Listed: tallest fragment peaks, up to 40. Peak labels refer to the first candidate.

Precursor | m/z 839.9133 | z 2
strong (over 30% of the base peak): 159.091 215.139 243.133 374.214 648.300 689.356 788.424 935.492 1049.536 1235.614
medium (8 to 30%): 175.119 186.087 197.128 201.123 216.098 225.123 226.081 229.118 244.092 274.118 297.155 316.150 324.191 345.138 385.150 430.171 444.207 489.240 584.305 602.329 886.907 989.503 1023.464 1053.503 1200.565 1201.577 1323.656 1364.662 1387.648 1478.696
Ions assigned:
175.119	y1 +R
374.214	y4 +GAA
489.240	y5 +D
602.329	y6 +L
689.356	y7 +S
788.424	y8 +V
935.492	y9 +F
1049.536	y10 +N
1235.614	y11 +W
1364.662	y12 +E
1478.696	y13 +N
201.123	b2 +VT
444.207	b4 +NE
297.155	b3-H2O
216.098	int TN
226.081	int NE-H2O
229.118	int LD
244.092	int NE
316.150	int SLD
345.138	int TNE
430.171	int NEW
159.091	immonium W
Best hit: VTNEWNFVSLDGAAR
Estimated confidence: firm, 99%
Modifications: none
Formula: C74H111N21O24
Error: +0.6 ppm
Intensity explained: 63%
Observed mass: 1677.812 Da
Residues the ladder does not order: V1-T2, G12-A14

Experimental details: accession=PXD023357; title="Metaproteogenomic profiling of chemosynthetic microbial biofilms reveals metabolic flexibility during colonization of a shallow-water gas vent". The sample: organism: microbial mat metagenome (Epsilon- and Gammaproteobacteria); material: filamentous microbial biofilm; setting: shallow-water marine gas vent, about 3 m depth; extract: total protein, Laemmli buffer and urea, in-gel trypsin digest; method: label-free nanoLC-MS/MS, C18, Q Exactive HF, data-dependent acquisition. The peptides come from proteins digested with trypsin.